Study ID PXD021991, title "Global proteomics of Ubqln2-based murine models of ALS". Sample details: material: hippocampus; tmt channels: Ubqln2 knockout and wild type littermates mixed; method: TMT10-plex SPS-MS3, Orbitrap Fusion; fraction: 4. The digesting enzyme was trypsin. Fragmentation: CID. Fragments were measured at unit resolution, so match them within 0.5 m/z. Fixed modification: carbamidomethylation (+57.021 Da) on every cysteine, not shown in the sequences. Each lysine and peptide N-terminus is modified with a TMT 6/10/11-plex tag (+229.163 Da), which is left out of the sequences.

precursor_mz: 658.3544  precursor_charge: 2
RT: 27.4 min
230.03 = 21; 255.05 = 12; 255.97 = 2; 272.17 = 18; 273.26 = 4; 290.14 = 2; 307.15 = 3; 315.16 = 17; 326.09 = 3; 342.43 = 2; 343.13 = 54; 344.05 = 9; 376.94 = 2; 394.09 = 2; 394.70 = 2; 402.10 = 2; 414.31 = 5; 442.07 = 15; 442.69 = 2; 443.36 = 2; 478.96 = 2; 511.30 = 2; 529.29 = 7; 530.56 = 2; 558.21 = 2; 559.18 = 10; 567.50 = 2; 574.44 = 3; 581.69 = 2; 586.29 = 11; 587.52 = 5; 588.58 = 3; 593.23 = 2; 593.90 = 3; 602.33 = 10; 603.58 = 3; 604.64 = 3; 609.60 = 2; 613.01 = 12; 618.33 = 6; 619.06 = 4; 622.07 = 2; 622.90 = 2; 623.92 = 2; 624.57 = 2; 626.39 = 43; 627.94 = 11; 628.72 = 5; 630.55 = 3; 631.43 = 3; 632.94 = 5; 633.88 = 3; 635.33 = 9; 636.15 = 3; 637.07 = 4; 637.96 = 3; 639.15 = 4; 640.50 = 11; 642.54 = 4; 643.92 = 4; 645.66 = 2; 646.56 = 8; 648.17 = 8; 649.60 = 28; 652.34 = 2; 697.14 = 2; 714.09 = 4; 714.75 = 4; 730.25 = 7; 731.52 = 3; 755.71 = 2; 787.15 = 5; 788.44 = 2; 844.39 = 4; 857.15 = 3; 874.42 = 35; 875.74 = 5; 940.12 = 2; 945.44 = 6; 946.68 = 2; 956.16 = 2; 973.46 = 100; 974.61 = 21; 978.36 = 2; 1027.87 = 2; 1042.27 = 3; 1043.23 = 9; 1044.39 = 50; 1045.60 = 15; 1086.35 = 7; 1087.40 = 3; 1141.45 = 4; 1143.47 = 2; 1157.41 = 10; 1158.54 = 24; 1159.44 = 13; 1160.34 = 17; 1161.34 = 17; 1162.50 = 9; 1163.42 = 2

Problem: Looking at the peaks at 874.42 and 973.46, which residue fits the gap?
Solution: Spacing 99.04 -> valine (V), residue mass 99.07.

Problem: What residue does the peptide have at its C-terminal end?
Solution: Arginine, i.e. R.

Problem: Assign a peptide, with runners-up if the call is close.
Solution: LVCQGGEAPR
Confidence: 99%
Close rivals: none

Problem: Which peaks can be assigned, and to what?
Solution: [(255.05, "y2-NH3+"), (272.17, "y2+"), (315.16, "a1+"), (343.13, "y3+"), (414.31, "a2+"), (511.30, "y5-H2O+"), (529.29, "y5+"), (586.29, "y6+"), (602.33, "b3+"), (649.60, "p-H2O++"), (844.39, "b6+"), (874.42, "y8+"), (945.44, "a7+"), (973.46, "y9+"), (974.61, "y9+ M+1"), (1044.39, "b8+")]